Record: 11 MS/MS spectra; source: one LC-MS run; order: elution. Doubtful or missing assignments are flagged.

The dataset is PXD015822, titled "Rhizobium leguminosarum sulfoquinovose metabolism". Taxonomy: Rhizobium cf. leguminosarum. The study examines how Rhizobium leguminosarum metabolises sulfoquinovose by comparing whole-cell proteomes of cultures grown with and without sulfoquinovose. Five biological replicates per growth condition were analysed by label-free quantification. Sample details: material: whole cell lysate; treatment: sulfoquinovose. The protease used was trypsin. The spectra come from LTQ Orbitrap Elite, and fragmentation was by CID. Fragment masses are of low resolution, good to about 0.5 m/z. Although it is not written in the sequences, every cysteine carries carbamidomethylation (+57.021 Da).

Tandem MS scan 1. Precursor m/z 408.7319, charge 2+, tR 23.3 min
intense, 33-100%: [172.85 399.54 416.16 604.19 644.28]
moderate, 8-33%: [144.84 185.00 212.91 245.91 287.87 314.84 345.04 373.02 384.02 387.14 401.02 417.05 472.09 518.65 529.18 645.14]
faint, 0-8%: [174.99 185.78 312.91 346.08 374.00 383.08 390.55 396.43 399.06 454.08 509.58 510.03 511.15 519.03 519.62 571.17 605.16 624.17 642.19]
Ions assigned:
m/z 174.99: y1 +R
m/z 245.91: y2 +A
m/z 345.04: y3 +V
m/z 416.16: y4 +A
m/z 529.18: y5 +I
m/z 644.28: y6 +D
m/z 172.85: b2 +TA
m/z 287.87: b3 +D
m/z 401.02: b4 +I
m/z 472.09: b5 +A
m/z 571.17: b6 +V
m/z 642.19: b7 +A
m/z 399.06: y4-NH3
m/z 511.15: y5-H2O
m/z 383.08: b4-H2O
m/z 454.08: b5-H2O
m/z 624.17: b7-H2O
m/z 144.84: a2
m/z 399.54: p-H2O++
m/z 417.05: y4 iso1
m/z 645.14: y6 iso1
Rank 1: TADIAVAR
Match probability: 99%

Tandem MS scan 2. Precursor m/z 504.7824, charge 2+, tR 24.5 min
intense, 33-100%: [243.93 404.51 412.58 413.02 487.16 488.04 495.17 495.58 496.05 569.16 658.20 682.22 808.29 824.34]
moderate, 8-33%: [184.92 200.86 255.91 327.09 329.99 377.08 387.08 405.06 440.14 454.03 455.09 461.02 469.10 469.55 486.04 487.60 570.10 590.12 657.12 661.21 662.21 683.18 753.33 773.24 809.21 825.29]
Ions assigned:
m/z 454.03: y4
m/z 569.16: y5 +D
m/z 682.22: y6 +L
m/z 753.33: y7 +A
m/z 377.08: y7++
m/z 824.34: y8 +A
m/z 412.58: y8++
m/z 469.10: y9++ +L
m/z 184.92: b2 +AL
m/z 327.09: b4 +AA
m/z 440.14: b5 +L
m/z 495.58: p-H2O++
m/z 570.10: y5 iso1
m/z 683.18: y6 iso1
m/z 825.29: y8 iso1
Rank 1: ALAALDHAAR
Match probability: 99%

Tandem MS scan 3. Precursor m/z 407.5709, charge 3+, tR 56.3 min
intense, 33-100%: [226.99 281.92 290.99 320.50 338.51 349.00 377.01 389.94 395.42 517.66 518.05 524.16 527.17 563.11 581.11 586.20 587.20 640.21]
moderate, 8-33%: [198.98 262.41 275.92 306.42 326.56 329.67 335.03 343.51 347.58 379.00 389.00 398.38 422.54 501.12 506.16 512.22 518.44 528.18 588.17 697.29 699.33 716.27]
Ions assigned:
m/z 275.92: y2 +TR
m/z 377.01: y3 +T
m/z 524.16: y4 +F
m/z 581.11: y5 +G
m/z 290.99: y5++
m/z 347.58: y6++ +L
m/z 527.17: b5
m/z 640.21: b6 +L
m/z 320.50: b6++
m/z 697.29: b7 +G
m/z 349.00: b7++
m/z 422.54: b8++ +F
m/z 506.16: y4-H2O
m/z 528.18: b5 iso1
Rank 1: KLGIDLGFTTR
Match probability: 50%
Alternative assignments: KLGIDIGFTTR - 50%

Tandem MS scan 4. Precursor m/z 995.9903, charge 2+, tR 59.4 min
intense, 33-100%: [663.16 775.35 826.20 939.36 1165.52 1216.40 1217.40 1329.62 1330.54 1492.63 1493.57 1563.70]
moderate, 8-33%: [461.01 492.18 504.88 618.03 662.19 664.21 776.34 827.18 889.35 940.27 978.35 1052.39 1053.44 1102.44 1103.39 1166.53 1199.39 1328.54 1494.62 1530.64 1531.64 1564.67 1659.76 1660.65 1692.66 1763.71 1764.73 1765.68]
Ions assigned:
m/z 461.01: y4
m/z 663.16: y6 +SD
m/z 826.20: y7 +Y
m/z 939.36: y8 +L
m/z 1102.44: y9 +Y
m/z 1216.40: y10 +N
m/z 1329.62: y11 +L
m/z 1492.63: y12 +Y
m/z 1563.70: y13 +A
m/z 1692.66: y14 +E
m/z 1763.71: y15 +A
m/z 662.19: b6
m/z 775.35: b7 +L
m/z 889.35: b8 +N
m/z 1052.39: b9 +Y
m/z 1165.52: b10 +L
m/z 1328.54: b11 +Y
m/z 1530.64: b13 +SD
m/z 1659.76: b14 +E
m/z 1199.39: y10-NH3
m/z 664.21: y6 iso1
m/z 776.34: b7 iso1
m/z 827.18: y7 iso1
m/z 940.27: y8 iso1
m/z 1053.44: b9 iso1
m/z 1103.39: y9 iso1
m/z 1166.53: b10 iso1
m/z 1217.40: y10 iso1
m/z 1330.54: y11 iso1
m/z 1493.57: y12 iso1
m/z 1531.64: b13 iso1
m/z 1564.67: y13 iso1
m/z 1660.65: b14 iso1
m/z 1764.73: y15 iso1
Rank 1: KVAEAYLNYLYSDEGQK
Match probability: 99%

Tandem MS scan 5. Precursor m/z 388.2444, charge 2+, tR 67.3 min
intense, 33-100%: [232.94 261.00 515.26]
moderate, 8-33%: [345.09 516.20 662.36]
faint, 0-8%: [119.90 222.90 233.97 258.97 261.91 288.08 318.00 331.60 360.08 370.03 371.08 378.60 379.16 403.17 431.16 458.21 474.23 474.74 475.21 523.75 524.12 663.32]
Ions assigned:
m/z 288.08: y2 +LR
m/z 345.09: y3 +G
m/z 458.21: y4 +L
m/z 515.26: y5 +G
m/z 662.36: y6 +F
m/z 261.00: b2 +LF
m/z 318.00: b3 +G
m/z 431.16: b4 +L
m/z 232.94: a2
m/z 403.17: a4
m/z 379.16: p-H2O++
m/z 119.90: imm F
m/z 516.20: y5 iso1
m/z 663.32: y6 iso1
Rank 1: LFGLGLR
Match probability: 95%

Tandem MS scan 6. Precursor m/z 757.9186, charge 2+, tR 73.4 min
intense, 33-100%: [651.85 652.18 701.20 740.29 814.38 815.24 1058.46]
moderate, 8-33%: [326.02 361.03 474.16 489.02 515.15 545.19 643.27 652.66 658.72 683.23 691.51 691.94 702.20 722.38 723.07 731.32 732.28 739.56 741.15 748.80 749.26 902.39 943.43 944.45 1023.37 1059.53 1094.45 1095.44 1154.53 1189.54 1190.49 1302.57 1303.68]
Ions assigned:
m/z 361.03: y3 +SVR
m/z 474.16: y4 +I
m/z 545.19: y5 +A
m/z 814.38: y8 +PTA
m/z 943.43: y9 +E
m/z 1058.46: y10 +D
m/z 1189.54: y11 +M
m/z 1302.57: y12 +L
m/z 652.18: y12++
m/z 326.02: b3 +IVL
m/z 701.20: b6 +MDE
m/z 1154.53: b11
m/z 683.23: b6-H2O
m/z 1023.37: b10-H2O
m/z 748.80: p-H2O++
m/z 702.20: b6 iso1
m/z 815.24: y8 iso1
m/z 944.45: y9 iso1
m/z 1059.53: y10 iso1
m/z 1190.49: y11 iso1
m/z 1303.68: y12 iso1
Rank 1: IVLMDEPTAAISVR
Match probability: 99%

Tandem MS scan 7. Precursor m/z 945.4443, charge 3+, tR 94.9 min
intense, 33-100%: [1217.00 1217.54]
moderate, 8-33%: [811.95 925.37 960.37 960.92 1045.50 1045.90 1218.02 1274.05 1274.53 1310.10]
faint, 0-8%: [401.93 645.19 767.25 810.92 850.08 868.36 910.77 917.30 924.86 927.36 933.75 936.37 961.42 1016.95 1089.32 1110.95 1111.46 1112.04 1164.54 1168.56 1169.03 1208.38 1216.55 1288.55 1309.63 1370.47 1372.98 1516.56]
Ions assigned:
m/z 960.37: y9
m/z 810.92: y16++
m/z 868.36: y17++ +D
m/z 925.37: y18++ +I
m/z 960.92: y19++ +A
m/z 1016.95: y20++ +L
m/z 1045.90: y21++ +G
m/z 1110.95: y22++ +M
m/z 1168.56: y23++ +D
m/z 1217.54: y24++ +P
m/z 811.95: y24+++
m/z 1274.05: y25++ +N
m/z 1310.10: y26++ +A
Rank 1: TDANPDMGLAIDFINAASGDGSTEPAKR
Match probability: 90%

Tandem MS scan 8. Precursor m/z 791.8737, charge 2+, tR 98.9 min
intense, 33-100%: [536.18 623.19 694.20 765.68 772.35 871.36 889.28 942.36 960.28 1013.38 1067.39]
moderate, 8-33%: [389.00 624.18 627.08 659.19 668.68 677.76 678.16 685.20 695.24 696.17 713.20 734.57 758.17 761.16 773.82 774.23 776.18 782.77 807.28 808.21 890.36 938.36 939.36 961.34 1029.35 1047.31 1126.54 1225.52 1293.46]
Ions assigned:
m/z 389.00: y3 +VDR
m/z 536.18: y4 +F
m/z 623.19: y5 +S
m/z 694.20: y6 +A
m/z 807.28: y7 +L
m/z 938.36: y8 +M
m/z 1067.39: y9 +E
m/z 1225.52: y11 +GT
m/z 677.76: y12++ +E
m/z 734.57: y13++ +I
m/z 776.18: b7
m/z 889.28: b8 +L
m/z 960.28: b9 +A
m/z 1047.31: b10 +S
m/z 1293.46: b12 +FV
m/z 668.68: y12-H2O++
m/z 627.08: b6-H2O
m/z 758.17: b7-H2O
m/z 871.36: b8-H2O
m/z 942.36: b9-H2O
m/z 1029.35: b10-H2O
m/z 782.77: p-H2O++
m/z 624.18: y5 iso1
m/z 695.24: y6 iso1
m/z 808.21: y7 iso1
m/z 890.36: b8 iso1
m/z 939.36: y8 iso1
m/z 961.34: b9 iso1
Rank 1: DIEGTEMLASFVDR
Match probability: 99%

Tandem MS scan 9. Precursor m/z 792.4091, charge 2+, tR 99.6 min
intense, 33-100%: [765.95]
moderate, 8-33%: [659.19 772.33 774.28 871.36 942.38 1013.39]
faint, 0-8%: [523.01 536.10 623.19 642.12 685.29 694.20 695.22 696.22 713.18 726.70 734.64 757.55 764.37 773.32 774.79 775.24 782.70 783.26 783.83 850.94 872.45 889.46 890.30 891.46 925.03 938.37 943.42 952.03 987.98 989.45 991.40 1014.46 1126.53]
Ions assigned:
m/z 659.19: y5
m/z 772.33: y6 +I
m/z 871.36: y7 +V
m/z 942.38: y8 +A
m/z 1013.39: y9 +A
m/z 1126.53: y10 +L
m/z 713.18: b7
m/z 696.22: b7-NH3
m/z 773.32: y6 iso1
m/z 872.45: y7 iso1
m/z 943.42: y8 iso1
m/z 1014.46: y9 iso1
Rank 1: DVNELAAVIHEAFR
Match probability: 99%

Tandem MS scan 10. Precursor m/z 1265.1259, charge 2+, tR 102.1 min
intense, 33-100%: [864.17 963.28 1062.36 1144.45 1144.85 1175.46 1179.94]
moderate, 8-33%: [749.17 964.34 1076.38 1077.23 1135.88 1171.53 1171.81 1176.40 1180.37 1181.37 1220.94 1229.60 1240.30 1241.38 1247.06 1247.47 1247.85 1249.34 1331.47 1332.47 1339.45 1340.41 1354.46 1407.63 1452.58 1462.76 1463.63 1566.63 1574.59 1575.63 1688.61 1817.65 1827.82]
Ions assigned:
m/z 749.17: y7
m/z 864.17: y8 +D
m/z 963.28: y9 +V
m/z 1062.36: y10 +V
m/z 1175.46: y11 +L
m/z 1331.47: y13 +GV
m/z 1574.59: y16 +GGE
m/z 1688.61: y17 +N
m/z 1817.65: y18 +E
m/z 1144.45: y22++
m/z 1179.94: y23++ +A
m/z 1354.46: b14
m/z 1566.63: b16 +LV
m/z 1180.37: b12-H2O
m/z 964.34: y9 iso1
m/z 1176.40: y11 iso1
m/z 1332.47: y13 iso1
m/z 1575.63: y16 iso1
Rank 1: GIAPELMENGGEGVLVVDDLTDTGK
Match probability: 90%

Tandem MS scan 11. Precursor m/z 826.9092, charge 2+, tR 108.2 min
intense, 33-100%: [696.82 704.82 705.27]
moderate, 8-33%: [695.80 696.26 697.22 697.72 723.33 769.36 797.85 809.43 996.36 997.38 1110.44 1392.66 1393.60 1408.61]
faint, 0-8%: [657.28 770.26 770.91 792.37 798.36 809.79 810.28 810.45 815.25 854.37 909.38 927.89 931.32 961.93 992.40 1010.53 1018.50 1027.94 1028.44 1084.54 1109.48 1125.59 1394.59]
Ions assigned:
m/z 723.33: y6
m/z 909.38: y7 +W
m/z 996.36: y8 +S
m/z 1109.48: y9 +L
m/z 1392.66: y11 +PW
m/z 696.82: y11++
m/z 657.28: b5
m/z 997.38: y8 iso1
m/z 1393.60: y11 iso1
Rank 1: LM(ox)PWLSWAFETQK
Match probability: 98%